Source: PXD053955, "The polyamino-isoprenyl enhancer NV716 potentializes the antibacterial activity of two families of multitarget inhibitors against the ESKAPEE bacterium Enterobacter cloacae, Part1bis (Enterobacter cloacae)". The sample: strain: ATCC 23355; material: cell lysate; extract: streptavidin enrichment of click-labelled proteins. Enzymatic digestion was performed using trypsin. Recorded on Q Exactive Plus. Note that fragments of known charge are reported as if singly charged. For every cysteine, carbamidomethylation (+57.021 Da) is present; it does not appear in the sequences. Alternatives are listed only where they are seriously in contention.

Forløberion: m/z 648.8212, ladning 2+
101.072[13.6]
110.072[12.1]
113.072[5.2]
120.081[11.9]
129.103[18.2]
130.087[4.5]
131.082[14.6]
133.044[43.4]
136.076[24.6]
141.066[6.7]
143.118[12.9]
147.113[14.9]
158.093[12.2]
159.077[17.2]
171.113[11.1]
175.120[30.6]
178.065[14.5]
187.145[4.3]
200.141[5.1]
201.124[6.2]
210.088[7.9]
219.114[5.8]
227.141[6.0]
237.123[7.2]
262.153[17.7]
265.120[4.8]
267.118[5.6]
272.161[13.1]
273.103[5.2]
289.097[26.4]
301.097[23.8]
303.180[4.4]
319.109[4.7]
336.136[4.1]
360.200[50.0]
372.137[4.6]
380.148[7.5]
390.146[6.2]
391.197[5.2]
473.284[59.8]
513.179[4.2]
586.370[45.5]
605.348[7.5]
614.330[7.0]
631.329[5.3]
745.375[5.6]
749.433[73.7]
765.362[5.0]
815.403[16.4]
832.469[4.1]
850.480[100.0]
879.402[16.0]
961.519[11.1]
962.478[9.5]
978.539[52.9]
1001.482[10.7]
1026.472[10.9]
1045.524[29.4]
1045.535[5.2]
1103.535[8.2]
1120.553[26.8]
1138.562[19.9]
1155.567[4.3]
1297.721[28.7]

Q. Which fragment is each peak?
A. 175.12 is y1 +R; 303.18 is y2 +Q; 360.20 is y3 +G; 473.28 is y4 +L; 586.37 is y5 +I; 749.43 is y6 +Y; 850.48 is y7 +T; 978.54 is y8 +Q; 1138.56 is y9 +C; 159.08 is b2 +GT; 319.11 is b3 +C; 158.09 is y1-NH3; 832.47 is y7-H2O; 961.52 is y8-NH3; 1120.55 is y9-H2O; 141.07 is b2-H2O; 301.10 is b3-H2O; 131.08 is a2; 143.12 is int(LG-CO); 171.11 is int(LG); 237.12 is int(TY-CO); 265.12 is int(TY); 289.10 is int(CQ); 372.14 is int(TCQ-H2O); 390.15 is int(TCQ); 101.07 is Q immonium; 133.04 is C(cam) immonium; 136.08 is Y immonium

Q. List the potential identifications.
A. GTCQTYILGQR
Confidence: 99%
Other contenders: n/a

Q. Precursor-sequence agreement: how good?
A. The error is -1.1 ppm relative to the theoretical m/z of 648.8219.

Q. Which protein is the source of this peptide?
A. Osmotically-inducible lipoprotein OsmE (osmE, A0A7H8UHU3), residues 66 to 76; number of other genes with the same peptide: 3.

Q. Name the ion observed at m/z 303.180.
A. The peak at m/z 303.180 is y2: the last 2 residues (QR), charge 1+.